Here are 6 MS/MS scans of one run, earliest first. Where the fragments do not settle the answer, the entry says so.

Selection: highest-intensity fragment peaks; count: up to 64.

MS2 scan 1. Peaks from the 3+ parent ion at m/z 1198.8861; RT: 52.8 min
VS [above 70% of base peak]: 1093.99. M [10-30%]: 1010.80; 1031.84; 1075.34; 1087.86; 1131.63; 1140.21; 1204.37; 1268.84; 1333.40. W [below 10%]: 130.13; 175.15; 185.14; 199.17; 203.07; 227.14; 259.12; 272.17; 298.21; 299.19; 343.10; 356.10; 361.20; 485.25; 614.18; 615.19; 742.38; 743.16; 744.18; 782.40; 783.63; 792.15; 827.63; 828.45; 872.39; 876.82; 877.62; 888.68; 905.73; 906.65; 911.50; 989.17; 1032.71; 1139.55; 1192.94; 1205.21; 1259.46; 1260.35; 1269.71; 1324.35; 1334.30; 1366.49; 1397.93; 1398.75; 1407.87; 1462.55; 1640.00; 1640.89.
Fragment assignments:
b2-H2O: 185.14
b2: 203.07
b3-H2O: 298.21
y13++: 792.15
y14++: 827.63
y16++: 905.73
y18++: 1010.80
y19++: 1075.34
y28-H2O+++ or y28-NH3+++: 1087.86
y28+++: 1093.99
y20++: 1139.55
p-H2O+++: 1192.94
y21++: 1204.37
y22++: 1268.84
y23++: 1333.40
y24++: 1397.93
y25++: 1462.55
Suggested sequence: TTIPEEEEEEEEEPIGVAVEEERFHQQGAPR with an M+1 precursor, probability 0.25; alternatively TTIPEEEEEEEEEPIGVAVEEERFHQQ(deam)GAPR, probability 0.25; alternatively TTIPEEEEEEEEEPIGVAVEEERFHQ(deam)QGAPR, probability 0.25
Observed mass: 3593.636 Da (M+1 peak)

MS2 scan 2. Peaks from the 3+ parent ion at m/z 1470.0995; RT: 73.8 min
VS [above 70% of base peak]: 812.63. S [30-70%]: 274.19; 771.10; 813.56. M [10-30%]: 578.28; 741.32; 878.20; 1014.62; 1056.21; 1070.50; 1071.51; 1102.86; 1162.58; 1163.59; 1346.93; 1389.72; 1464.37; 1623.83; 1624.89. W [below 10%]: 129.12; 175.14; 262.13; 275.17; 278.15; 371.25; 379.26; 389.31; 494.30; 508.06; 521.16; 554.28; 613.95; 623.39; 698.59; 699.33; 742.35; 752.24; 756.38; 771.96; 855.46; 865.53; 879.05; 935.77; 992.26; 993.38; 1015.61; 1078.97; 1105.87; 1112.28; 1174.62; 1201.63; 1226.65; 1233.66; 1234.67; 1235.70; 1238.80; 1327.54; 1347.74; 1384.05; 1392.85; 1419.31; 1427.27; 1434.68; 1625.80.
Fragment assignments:
y1: 175.14
y2: 274.19
y3-H2O: 371.25
b3: 379.26
y3: 389.31
b4: 494.30
y11++: 613.95
b5: 623.39
b6: 752.24
y14++: 771.10
b7: 865.53
y16++: 878.20
y17++: 935.77
b8: 993.38
y9: 1014.62
y9 iso1: 1015.61
y21++: 1174.62
y11: 1226.65
b10: 1235.70
y22++: 1238.80
y36+++: 1389.72
p-H2O+++: 1464.37
Suggested sequence: KLHDEEIQELQAQIQEQHVQ(deam)IDVDVSKPDLTAALRDVR, probability 0.40; alternatively KLHDEEIQELQAQIQEQHVQIDVDVSKPDLTAALRDVR with an M+1 precursor, probability 0.20; alternatively KLHDEEIQELQAQIQEQ(deam)HVQIDVDVSKPDLTAALRDVR, probability 0.15; alternatively KLHDEEIQELQ(deam)AQIQEQHVQIDVDVSKPDLTAALRDVR, probability 0.10
Observed mass: 4407.277 Da

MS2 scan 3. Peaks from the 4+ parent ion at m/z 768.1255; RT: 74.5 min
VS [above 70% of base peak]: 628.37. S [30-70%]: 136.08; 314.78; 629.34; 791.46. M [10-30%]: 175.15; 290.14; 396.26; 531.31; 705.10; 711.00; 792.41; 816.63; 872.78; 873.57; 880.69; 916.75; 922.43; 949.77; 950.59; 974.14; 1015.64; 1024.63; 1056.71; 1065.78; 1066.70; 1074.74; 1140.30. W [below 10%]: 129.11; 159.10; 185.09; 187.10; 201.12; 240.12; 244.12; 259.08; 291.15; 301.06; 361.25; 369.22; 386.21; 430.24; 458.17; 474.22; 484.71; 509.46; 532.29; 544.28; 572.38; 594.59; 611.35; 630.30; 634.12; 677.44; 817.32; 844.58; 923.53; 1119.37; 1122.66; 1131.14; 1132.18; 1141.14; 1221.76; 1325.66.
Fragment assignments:
imm(Y): 136.08
y1: 175.15
b2-H2O: 201.12
y2: 290.14
y6++: 314.78
y3: 361.25
y7++: 396.26
y4: 474.22
y5: 531.31
y6-NH3: 611.35
y6: 628.37
y6 iso1: 629.34
b12++: 711.00
y7: 791.46
y7 iso1: 792.41
y16-H2O++: 816.63
b7: 844.58
y17-H2O++: 873.57
y10: 1122.66
b21-H2O++: 1131.14
b21++: 1140.30
b22++: 1221.76
Suggested sequence: CDIDIRKDLYANNVLSGGTT(-h2o)M(ox)YPGIADR, probability 0.40; alternatively CDIDIRKDLYANNVLSGGT(-h2o)TM(ox)YPGIADR, probability 0.35; alternatively CDIDIRKDLYANNVLS(-h2o)GGTTM(ox)YPGIADR, probability 0.15
The site of the modification is ambiguous.
Observed mass: 3068.473 Da

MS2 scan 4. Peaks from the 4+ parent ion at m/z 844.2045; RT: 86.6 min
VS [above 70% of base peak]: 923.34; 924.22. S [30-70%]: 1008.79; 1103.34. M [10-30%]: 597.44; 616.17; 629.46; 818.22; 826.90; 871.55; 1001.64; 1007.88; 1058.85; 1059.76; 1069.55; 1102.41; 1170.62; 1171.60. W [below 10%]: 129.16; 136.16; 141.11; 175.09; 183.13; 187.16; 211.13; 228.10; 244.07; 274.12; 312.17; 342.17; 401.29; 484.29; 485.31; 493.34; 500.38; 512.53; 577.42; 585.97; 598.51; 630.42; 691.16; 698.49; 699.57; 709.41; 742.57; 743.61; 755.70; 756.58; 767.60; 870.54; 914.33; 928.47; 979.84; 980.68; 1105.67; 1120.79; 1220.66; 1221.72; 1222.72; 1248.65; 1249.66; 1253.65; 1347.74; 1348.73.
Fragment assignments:
imm(Y): 136.16
y1: 175.09
y3: 401.29
b4: 484.29
y4: 500.38
b12++: 585.97
b5: 597.44
y5: 629.46
y5 iso1: 630.42
b6: 698.49
b15-H2O++: 699.57
y6: 742.57
y13++: 767.60
y14++: 818.22
b8: 870.54
y7: 871.55
y16++: 923.34
y17++: 979.84
y29+++: 1001.64
y18++: 1007.88
y19++: 1058.85
y20++: 1102.41
y9: 1105.67
b12: 1170.62
y10: 1220.66
y11: 1348.73
Suggested sequence: LRTLLTGDGGGESTGLPLTQGKDAYELEVLLR with an M+1 precursor, probability 0.65; alternatively LRTLLTGDGGGESTGLPLTQ(deam)GKDAYELEVLLR, probability 0.15
Observed mass: 3372.789 Da (M+1 peak)

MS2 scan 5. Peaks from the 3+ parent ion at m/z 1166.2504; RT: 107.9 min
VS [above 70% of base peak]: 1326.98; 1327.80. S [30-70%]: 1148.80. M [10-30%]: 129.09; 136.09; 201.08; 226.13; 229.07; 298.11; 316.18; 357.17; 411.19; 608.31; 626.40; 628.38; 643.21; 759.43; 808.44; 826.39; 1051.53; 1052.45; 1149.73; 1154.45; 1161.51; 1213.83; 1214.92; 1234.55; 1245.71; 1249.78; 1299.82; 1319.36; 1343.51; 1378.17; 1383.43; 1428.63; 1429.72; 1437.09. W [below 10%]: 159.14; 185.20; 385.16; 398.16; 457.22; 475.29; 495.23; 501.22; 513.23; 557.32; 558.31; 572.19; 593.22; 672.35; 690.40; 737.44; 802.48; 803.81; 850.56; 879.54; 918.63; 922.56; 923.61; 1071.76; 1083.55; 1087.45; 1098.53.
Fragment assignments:
y1-H2O: 129.09
imm(Y): 136.09
a2: 201.08
b2: 229.07
b3-H2O: 298.11
b3: 316.18
b4-H2O: 411.19
b5: 557.32
y22-H2O+++: 803.81
b8-H2O: 826.39
y25+++: 922.56
b10-H2O: 1051.53
b10-H2O iso1: 1052.45
y21++: 1148.80
y11: 1234.55
y24++: 1326.98
y25++: 1383.43
y13 or b13: 1428.63
Suggested sequence: DLSLQSSLPQMPMTQMAAHPPVANGVLEYLEK with an M+1 precursor, probability 0.85
Protein: Immunoglobulin-like domain-containing receptor 1 (Ildr1, Q8CBR1) | Observed mass: 3495.729 Da (M+1 peak)

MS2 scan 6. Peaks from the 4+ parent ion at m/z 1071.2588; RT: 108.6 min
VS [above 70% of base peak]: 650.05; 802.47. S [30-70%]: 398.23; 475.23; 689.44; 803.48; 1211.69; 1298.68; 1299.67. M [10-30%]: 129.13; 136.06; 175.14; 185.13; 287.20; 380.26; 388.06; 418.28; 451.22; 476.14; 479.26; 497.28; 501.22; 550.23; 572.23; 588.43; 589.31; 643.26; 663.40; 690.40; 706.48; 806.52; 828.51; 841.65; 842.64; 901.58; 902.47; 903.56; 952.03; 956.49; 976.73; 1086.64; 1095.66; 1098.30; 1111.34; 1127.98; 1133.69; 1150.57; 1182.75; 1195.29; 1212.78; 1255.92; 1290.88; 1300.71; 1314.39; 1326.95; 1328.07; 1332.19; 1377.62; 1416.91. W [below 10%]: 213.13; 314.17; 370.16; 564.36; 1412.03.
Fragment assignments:
imm(Y): 136.06
y1: 175.14
y2-NH3: 287.20
b3: 380.26
y3: 418.28
y8++ or a4: 451.22
y4: 475.23
y4 iso1: 476.14
b4: 479.26
b5: 550.23
y5: 588.43
y5 iso1: 589.31
y12++: 650.05
b6: 663.40
y6: 689.44
y6 iso1: 690.40
y13++: 706.48
y7: 802.47
y7 iso1: 803.48
y8: 901.58
y8 iso1: 902.47
y10: 1086.64
y22++: 1211.69
y24++: 1290.88
y12: 1298.68
y12 iso1: 1299.67
Suggested sequence: LCYVALDFEQEM(ox)ATAASSSSLEKSYELPDGQVITIGNER with an M+1 precursor, probability 0.65; alternatively LCYVALDFEQ(deam)EM(ox)ATAASSSSLEKSYELPDGQVITIGNER, probability 0.15
Observed mass: 4281.006 Da (M+1 peak)

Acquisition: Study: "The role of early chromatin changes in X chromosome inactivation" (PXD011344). Sample source (organism): Mus musculus. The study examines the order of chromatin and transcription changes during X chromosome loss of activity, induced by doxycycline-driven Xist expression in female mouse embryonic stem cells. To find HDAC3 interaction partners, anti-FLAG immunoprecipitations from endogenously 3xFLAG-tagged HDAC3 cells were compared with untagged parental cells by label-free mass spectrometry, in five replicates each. The sample: strain: TX1072 female embryonic stem cell line or derived clone; material: embryonic stem cell nuclear extract; extract: anti-FLAG immunoprecipitation, on-bead digest. The digesting enzyme was trypsin. MS2 spectra: HCD, acquired on Orbitrap Fusion. Expect fragment mass errors of up to 0.5 m/z.